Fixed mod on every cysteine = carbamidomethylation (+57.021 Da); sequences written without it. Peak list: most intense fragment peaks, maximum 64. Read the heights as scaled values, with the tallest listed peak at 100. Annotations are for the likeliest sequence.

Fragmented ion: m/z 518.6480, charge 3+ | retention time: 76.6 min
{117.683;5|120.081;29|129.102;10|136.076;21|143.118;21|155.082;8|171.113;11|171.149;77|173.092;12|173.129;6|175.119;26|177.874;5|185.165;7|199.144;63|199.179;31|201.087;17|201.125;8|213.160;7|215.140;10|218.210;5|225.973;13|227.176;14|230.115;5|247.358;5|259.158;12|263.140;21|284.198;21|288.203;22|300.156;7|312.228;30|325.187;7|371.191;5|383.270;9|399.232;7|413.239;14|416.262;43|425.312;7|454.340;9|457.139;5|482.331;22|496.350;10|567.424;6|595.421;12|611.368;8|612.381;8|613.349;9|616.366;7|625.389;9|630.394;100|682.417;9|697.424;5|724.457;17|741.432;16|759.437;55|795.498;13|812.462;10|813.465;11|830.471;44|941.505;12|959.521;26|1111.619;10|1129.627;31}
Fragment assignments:
175.119 y1
288.203 y2
416.262 y3
259.158 y4(2+)
630.394 y5
759.437 y6
830.471 y7
959.521 y8
1129.627 y10
199.144 b2
312.228 b3
425.312 b4
482.331 b5
595.421 b6
724.457 b7
795.498 b8
399.232 y3-NH3
612.381 y5-H2O
741.432 y6-H2O
812.462 y7-H2O
941.505 y8-H2O
1111.619 y10-H2O
613.349 y11-NH3(2+)
171.149 a2
454.340 a5
567.424 a6
143.118 internal LG-CO
171.113 internal LG
173.092 internal EA-CO
185.165 internal VL-CO
199.179 internal LL-CO
201.087 internal EA
213.160 internal VL
215.140 internal LT
227.176 internal LL
230.115 internal TQ
284.198 internal LLG
300.156 internal GLE
371.191 internal GLEA
413.239 internal LGLE
Likeliest peptide: VVLLGLEAELTQLR
Confidence: 99%
Modified residues: none | Calculated monoisotopic mass: 1552.9188 Da | Share of listed intensity explained: 80% | Backbone bonds with an ion: 12 of 13 | Residues the ladder does not order: none

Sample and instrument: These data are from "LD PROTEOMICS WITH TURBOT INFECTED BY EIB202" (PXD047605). The sample was obtained from Scophthalmus maximus. The sample: material: liver lipid droplets; time: 48 hours post-injection; treatment: PBS injection (control). The digesting enzyme was trypsin. The fragmentation method was HCD, and the measurements were made on Q Exactive HF.